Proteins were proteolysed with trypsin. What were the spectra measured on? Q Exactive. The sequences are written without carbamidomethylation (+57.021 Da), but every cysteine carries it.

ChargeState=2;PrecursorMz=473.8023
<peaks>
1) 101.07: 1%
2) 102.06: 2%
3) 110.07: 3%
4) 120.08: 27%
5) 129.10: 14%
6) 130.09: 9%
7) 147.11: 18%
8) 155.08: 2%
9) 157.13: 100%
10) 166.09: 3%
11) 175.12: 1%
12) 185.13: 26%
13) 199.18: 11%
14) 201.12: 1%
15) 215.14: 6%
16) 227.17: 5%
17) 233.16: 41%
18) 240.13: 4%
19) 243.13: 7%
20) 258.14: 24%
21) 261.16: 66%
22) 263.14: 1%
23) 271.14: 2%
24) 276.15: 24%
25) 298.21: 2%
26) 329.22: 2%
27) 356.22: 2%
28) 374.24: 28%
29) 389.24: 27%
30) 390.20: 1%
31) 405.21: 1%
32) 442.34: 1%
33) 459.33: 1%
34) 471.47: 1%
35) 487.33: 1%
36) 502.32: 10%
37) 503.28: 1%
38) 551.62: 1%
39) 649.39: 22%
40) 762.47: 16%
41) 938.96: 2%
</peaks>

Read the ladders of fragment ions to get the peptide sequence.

Given a precursor m/z of 473.8023 and a charge of 2+, the neutral mass equals 945.590 Da.

y series | from C-terminus | start H2O + H+ (19.018):
y1 147.11: +128.09 = K
y2 276.15: +129.04 = E
y3 389.24: +113.09 = L/I
y4 502.32: +113.08 = L/I
y5 649.39: +147.07 = F
y6 762.47: +113.08 = L/I
Remainder from the last y ion to MH+: 184.13 = perhaps A + L/I (order unknown)

b ladder from the N-terminus, baseline proton = 1.007:
b2 185.13: +184.12 = perhaps A + L/I (order unknown)
b3 298.21: +113.08 = L/I

Partial sequence: [184.12]LFLLEK. L = Leu or Ile.

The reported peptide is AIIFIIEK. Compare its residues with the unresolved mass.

The gap of 184.12 is AI, calculated 184.121.
Peptide mass: 945.590 Da (calculated).

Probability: 98%
Peaks accounted for:
  157.13 a2
  261.16 internal-IF
  233.16 internal-IF-CO
  374.24 internal-IIF
  120.08 F immonium
  389.24 y3
  185.13 b2
  276.15 y2
  258.14 y2-H2O
  649.39 y5
  147.11 y1
  762.47 y6
  129.10 y1-H2O
  199.18 internal-II-CO
  502.32 y4
  130.09 y1-NH3
  243.13 internal-IE
  215.14 internal-IE-CO
  227.17 internal-II
  356.22 internal-IIE
  102.06 E immonium
  298.21 b3
  503.28 internal-FIIE
  487.33 internal-IIFI